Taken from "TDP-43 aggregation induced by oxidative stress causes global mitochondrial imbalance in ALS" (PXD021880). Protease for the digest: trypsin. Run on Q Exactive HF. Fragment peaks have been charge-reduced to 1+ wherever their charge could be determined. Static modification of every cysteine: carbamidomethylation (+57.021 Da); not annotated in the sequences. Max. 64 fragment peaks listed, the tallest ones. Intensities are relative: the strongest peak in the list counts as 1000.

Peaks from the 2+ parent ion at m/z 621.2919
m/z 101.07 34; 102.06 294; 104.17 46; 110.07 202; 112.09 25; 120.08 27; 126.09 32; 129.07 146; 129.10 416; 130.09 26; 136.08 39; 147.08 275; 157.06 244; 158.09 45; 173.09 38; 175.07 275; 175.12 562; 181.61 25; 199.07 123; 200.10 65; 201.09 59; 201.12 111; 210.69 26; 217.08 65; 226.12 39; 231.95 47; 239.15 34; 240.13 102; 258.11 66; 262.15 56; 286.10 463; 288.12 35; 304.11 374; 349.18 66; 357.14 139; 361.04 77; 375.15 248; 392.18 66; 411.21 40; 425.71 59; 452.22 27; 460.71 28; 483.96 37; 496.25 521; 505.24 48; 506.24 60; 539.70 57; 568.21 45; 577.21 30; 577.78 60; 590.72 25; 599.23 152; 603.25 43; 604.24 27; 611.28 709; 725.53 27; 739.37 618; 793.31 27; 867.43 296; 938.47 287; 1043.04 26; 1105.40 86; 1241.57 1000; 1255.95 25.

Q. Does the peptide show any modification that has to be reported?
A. None to report.

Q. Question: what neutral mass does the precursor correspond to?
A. 1240.569 Da, calculated as (m/z − 1.00728) × 2.

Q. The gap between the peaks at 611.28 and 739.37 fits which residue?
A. Taking the difference yields 128.09, in agreement with lysine (K), residue mass 128.09.

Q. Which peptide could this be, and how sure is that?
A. SSEAQKDFSSR 99%

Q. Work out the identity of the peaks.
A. 101.07 imm. Q, 102.06 imm. E, 112.09 imm. R-NH3, 120.08 imm. F, 147.08 a2, 157.06 b2-H2O, 158.09 y1-NH3, 173.09 int EA-CO, 175.07 b2, 175.12 y1, 199.07 int SE-H2O, 200.10 int AQ, 201.09 int EA, 217.08 int SE, 262.15 y2, 286.10 b3-H2O, 288.12 int SEA, 304.11 b3, 349.18 y3, 357.14 b4-H2O, 375.15 b4, 425.71 y7-NH3++, 496.25 y4, 577.78 y10++, 611.28 y5, 739.37 y6, 867.43 y7, 938.47 y8, 1241.57 parent